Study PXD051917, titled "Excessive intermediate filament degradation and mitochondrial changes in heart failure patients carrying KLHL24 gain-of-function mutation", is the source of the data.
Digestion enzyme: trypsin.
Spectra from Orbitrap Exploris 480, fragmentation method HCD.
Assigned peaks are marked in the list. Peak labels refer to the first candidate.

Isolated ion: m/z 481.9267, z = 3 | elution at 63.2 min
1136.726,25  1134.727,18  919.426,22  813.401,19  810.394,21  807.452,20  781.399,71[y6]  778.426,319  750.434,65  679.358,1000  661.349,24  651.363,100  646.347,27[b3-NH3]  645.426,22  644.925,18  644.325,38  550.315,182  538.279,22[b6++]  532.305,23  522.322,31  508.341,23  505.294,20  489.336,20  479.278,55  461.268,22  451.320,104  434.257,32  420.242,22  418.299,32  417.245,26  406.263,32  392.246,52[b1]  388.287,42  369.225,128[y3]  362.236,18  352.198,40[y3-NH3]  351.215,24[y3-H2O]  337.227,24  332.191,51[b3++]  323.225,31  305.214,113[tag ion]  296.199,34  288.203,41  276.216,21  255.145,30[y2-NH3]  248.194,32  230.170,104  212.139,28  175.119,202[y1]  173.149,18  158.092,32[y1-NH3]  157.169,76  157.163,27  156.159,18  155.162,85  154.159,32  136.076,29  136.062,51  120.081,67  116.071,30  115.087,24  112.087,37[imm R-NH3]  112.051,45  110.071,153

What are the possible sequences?
1. [TMTpro]-SRDPWEPPR (confidence 99%)